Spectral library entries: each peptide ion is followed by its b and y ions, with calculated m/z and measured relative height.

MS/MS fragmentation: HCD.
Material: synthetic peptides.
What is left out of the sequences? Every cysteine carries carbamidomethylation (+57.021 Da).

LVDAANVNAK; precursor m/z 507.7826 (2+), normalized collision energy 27
<peaks>
213.160,27.0 b2
328.187,8.0 b3
332.193,5.0 y3
399.224,1.0 b4
431.261,3.0 y4
451.241,2.0 y9²⁺
545.304,6.0 y5
616.341,12.0 y6
687.378,14.0 y7
802.405,100.0 y8
901.474,9.0 y9
</peaks>

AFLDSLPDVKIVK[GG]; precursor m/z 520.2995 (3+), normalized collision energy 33
<peaks>
219.113,88.0 b2
261.156,46.0 y1
332.197,8.0 b3
350.739,2.0 y5²⁺
360.224,21.0 y2
447.224,4.0 b4
456.779,98.0 y7²⁺
473.308,9.0 y3
513.321,7.0 y8²⁺
534.256,5.0 b5
601.403,13.0 y4
647.340,1.0 b6
700.472,18.0 y5
815.499,11.0 y6
912.551,100.0 y7
1025.635,2.0 y8
1112.667,3.0 y9
1227.694,3.0 y10
</peaks>

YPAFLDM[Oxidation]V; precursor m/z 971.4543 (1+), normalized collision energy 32
<peaks>
261.123,70.0 b2
265.122,36.0 y2
332.160,100.0 b3
380.149,25.0 y3
479.229,57.0 b4
493.233,13.0 y4
592.313,21.0 b5
640.301,13.0 y5
707.340,47.0 b6
808.391,32.0 y7
</peaks>

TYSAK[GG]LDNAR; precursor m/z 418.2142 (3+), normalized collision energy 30
<peaks>
175.119,11.0 y1
246.156,8.0 y2
265.118,17.0 b2
352.150,3.0 b3
360.199,37.0 y3
415.728,29.0 y6²⁺
451.246,12.0 y7²⁺
475.226,76.0 y4
494.762,10.0 y8²⁺
576.294,2.0 y9²⁺
588.310,100.0 y5
665.325,1.0 b5
830.448,16.0 y6
901.485,4.0 y7
988.517,2.0 y8
</peaks>

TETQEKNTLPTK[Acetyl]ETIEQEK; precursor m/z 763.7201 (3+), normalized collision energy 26
<peaks>
147.113,2.0 y1
231.098,15.0 b2
276.155,3.0 y2
332.145,3.0 b3
404.214,4.0 y3
460.204,1.0 b4
466.720,13.0 b8²⁺
523.262,3.0 b9²⁺
523.772,4.0 y8²⁺
533.257,10.0 y4
589.246,5.0 b5
622.822,100.0 y10²⁺
646.341,6.0 y5
679.364,3.0 y11²⁺
717.341,2.0 b6
747.388,17.0 y6
831.384,4.0 b7
850.957,2.0 y14²⁺
876.431,19.0 y7
932.432,23.0 b8
979.508,3.0 y16²⁺
1030.031,12.0 y17²⁺
1045.516,36.0 b9
1046.536,24.0 y8
1147.584,7.0 y9
1243.616,2.0 b11
1244.637,56.0 y10
</peaks>

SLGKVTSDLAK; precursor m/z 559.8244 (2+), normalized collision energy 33
<peaks>
147.113,63.4 y1
201.123,41.5 b2
218.150,41.5 y2
331.234,26.8 y3
386.240,14.6 b4
431.256,9.8 y8²⁺
459.766,51.2 y9²⁺
485.308,24.4 b5
516.308,12.2 y10²⁺
533.293,34.2 y5
634.341,75.6 y6
733.409,100.0 y7
788.415,19.5 b8
861.504,17.1 y8
901.499,14.6 b9
918.525,90.2 y9
972.536,7.3 b10
</peaks>